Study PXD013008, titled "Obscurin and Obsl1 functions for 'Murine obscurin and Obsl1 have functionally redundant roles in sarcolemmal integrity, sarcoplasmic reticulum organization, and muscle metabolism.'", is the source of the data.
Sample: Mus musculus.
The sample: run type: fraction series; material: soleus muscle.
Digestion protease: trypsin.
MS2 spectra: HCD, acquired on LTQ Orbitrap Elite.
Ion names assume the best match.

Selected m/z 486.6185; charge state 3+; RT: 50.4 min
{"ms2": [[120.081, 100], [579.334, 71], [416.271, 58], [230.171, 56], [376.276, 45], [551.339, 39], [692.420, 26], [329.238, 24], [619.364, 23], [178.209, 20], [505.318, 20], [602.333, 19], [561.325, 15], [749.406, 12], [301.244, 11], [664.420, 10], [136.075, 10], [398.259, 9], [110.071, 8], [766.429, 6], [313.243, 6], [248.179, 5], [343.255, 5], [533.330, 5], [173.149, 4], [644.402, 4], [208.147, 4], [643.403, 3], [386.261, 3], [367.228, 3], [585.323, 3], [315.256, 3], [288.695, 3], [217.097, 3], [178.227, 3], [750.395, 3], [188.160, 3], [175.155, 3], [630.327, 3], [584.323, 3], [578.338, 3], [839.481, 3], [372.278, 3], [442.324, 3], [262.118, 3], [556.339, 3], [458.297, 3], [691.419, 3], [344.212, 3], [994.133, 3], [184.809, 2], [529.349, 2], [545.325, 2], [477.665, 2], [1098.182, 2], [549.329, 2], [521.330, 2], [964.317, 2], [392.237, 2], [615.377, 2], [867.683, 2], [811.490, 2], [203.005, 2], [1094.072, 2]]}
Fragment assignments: [(376.28, "y1 +K[TMT6plex]"), (505.32, "y2 +E"), (619.36, "y3 +N"), (766.43, "y4 +F"), (329.24, "b1 +[TMT6plex]-V"), (416.27, "b2 +S"), (579.33, "b3 +Y"), (692.42, "b4 +I"), (839.48, "b5 +F"), (602.33, "y3-NH3"), (749.41, "y4-NH3"), (398.26, "b2-H2O"), (561.33, "b3-H2O"), (301.24, "a1"), (551.34, "a3"), (664.42, "a4"), (811.49, "a5"), (262.12, "FN internal"), (120.08, "imm. F"), (136.08, "imm. Y"), (230.17, "intact tag")]
Sequences that fit:
1. [TMT6plex]-VSYIFNEK[TMT6plex] [almost certain]
Precursor mass error: +0.3 ppm
Share of listed intensity explained: 79%
Protein match: Myomesin-1 (Myom1, Q62234)
Location: 1257-1264
Observed mass: 1456.834 Da